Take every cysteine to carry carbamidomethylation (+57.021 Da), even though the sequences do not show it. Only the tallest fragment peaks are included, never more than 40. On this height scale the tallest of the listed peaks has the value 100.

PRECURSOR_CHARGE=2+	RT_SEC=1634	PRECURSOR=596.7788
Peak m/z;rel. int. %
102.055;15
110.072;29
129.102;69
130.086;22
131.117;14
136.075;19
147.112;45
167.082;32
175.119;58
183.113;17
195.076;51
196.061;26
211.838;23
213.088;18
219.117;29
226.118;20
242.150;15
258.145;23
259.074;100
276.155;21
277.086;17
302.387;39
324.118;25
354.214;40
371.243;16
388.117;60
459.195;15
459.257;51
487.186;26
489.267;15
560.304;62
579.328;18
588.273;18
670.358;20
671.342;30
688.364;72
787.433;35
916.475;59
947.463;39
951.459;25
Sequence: EM(ox)EVQANVEK, probability 99%
Formula: C48H81N13O20S
Theoretical neutral mass: 1191.5442 Da
Share of listed intensity explained: 55%
Backbone bonds with an ion: 7 of 9
Order not fixed by the main ion series: E1-M2, N7-V8
Matched peaks: 102.055 (a_1), 129.102 (y_1-H2O), 130.086 (y_1-NH3), 147.112 (y_1), 213.088 (b_2-CH4SO), 258.145 (y_2-H2O), 259.074 (b_2-H2O), 276.155 (y_2), 277.086 (b_2), 388.117 (b_3-H2O), 487.186 (b_4-H2O), 489.267 (y_4), 560.304 (y_5), 588.273 (prec-NH3++), 670.358 (y_6-H2O), 671.342 (y_6-NH3), 688.364 (y_6), 787.433 (y_7), 916.475 (y_8)

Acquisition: The study covers Mus musculus and Rattus norvegicus. Brain or neuron membrane fractions solubilized in CL-91, affinity-purified, run briefly on SDS-PAGE, lanes cut in two sections, in-gel trypsin digest; nanoLC C18, acetic acid/acetonitrile gradient, Orbitrap Elite (CID top10) or Q Exactive HF-X (HCD top25), positive mode. The sample: material: brain membrane fraction; treatment: none (input membranes); method: Q Exactive HF-X, HCD top25. The digestion used trypsin. Fragmented by HCD.